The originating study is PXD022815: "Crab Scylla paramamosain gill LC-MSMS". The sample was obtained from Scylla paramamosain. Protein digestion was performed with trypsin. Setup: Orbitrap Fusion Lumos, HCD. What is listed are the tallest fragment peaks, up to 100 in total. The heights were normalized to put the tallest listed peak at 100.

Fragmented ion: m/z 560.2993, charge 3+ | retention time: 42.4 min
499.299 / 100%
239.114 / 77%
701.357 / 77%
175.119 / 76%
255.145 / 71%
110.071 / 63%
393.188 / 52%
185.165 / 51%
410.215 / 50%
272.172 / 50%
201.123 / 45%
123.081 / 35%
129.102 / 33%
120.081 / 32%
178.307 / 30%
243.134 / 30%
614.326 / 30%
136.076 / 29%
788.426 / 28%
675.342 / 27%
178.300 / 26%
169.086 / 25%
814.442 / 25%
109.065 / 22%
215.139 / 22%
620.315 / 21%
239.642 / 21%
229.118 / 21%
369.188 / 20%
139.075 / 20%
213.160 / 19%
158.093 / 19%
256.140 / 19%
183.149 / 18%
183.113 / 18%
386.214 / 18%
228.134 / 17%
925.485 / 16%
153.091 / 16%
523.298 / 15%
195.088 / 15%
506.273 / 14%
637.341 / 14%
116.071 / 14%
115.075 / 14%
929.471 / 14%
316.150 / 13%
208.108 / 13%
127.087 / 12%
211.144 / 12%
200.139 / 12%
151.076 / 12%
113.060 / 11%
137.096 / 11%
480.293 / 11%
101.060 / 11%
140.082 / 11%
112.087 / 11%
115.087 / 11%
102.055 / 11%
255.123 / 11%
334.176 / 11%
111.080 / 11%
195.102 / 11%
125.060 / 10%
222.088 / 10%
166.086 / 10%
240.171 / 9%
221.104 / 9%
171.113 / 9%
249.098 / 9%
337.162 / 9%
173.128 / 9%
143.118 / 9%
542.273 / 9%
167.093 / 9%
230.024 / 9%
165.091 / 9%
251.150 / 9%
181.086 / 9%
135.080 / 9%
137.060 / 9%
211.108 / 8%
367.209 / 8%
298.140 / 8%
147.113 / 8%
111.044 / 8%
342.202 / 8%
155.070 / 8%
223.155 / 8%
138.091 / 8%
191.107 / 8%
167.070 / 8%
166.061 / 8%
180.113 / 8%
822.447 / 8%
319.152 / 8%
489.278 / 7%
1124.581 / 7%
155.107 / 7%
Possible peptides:
  THK[Carbamyl]INIDISDLNPR (confidence 0.90)
Chemical formula: C71H119N23O24; Calculated monoisotopic mass: 1677.8798 Da; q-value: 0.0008; Precursor neutral mass: 1677.876 Da; Order not fixed by the main ion series: T1-H2
Labelled peaks: immonium H (110.071) | immonium R-NH3 (112.087) | y1-NH3 (158.093) | internal-IS-CO (173.128) | y1 (175.119) | internal-IS-H2O (183.113) | internal-IN-CO (200.139) | internal-IS (201.123) | b2-H2O (221.104) | internal-IN (228.134) | internal-ID (229.118) | b2 (239.114) | y2-NH3 (255.145) | y2 (272.172) | internal-DIS-H2O (298.140) | internal-DIS (316.150) | internal-IDI (342.202) | y3-NH3 (369.188) | y3 (386.214) | b3-NH3 (393.188) | b3 (410.215) | y4 (499.299) | b4-NH3 (506.273) | b4 (523.298) | y5 (614.326) | b5-NH3 (620.315) | b5 (637.341) | y6 (701.357) | y7 (814.442) | y8 (929.471)